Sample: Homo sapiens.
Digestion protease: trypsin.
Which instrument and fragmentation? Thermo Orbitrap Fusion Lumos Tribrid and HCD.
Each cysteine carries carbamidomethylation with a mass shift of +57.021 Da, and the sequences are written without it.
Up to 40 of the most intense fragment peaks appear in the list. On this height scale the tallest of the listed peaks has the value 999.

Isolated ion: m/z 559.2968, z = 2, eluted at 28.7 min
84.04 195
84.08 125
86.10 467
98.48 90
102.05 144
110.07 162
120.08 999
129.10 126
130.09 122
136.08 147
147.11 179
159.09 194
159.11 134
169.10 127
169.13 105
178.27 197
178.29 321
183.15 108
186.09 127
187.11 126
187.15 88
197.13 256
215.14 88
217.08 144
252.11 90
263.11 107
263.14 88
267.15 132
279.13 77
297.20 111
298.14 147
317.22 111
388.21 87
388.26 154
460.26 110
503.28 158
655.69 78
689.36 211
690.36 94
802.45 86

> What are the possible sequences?
VSELWDAGIK
Assignment confidence: very high

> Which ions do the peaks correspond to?
86.10: imm L/I | 689.36: y6 | 84.04: imm E-H2O | 159.09: imm W | 147.11: y1 | 503.28: y5 | 388.26: y4 | 298.14: b3-H2O | 102.05: imm E | 159.11: a2 | 169.10: b2-H2O | 129.10: y1-H2O | 187.11: b2 | 84.08: imm K-NH3 | 130.09: y1-NH3 | 317.22: y3 | 802.45: y7